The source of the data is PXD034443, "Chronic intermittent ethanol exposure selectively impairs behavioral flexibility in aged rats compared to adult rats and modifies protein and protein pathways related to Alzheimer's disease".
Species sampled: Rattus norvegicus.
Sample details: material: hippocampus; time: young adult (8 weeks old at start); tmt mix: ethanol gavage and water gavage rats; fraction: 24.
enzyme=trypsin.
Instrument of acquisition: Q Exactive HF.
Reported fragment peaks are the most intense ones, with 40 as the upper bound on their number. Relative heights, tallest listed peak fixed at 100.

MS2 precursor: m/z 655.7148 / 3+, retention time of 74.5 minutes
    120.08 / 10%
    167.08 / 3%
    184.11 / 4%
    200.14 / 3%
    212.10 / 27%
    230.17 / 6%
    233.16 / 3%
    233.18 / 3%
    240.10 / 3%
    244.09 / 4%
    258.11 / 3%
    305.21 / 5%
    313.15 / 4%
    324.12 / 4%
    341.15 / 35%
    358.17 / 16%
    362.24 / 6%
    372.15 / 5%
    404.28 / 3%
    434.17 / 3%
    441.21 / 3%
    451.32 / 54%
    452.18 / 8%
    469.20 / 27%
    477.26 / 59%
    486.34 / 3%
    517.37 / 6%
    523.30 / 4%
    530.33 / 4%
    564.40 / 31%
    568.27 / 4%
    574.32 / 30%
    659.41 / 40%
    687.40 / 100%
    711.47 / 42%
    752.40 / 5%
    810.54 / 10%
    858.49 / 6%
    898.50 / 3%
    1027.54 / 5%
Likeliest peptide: [TMTpro]-GDPIPNEQVFIK[TMTpro] (prob. 99%)
Mass error: -0.1 ppm; Backbone bonds with an ion: 10 of 11; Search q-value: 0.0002; Neutral mass: 1964.123 Da; Residues whose order the peaks leave open: P5-N6
Ion assignments: y(1) (451.32), y(2) (564.40), y(3) (711.47), y(4) (810.54), b(1) (362.24), b(2) (477.26), b(3) (574.32), b(4) (687.40), b(6) (898.50), b(7) (1027.54), a(4) (659.41), int. PN-CO (184.11), int. PN (212.10), int. EQ-H2O (240.10), int. NE (244.09), int. EQ (258.11), int. PNE (341.15), int. NEQ (372.15), int. PNEQ (469.20), int. PNEQV (568.27), F immonium (120.08), cleaved tag (305.21)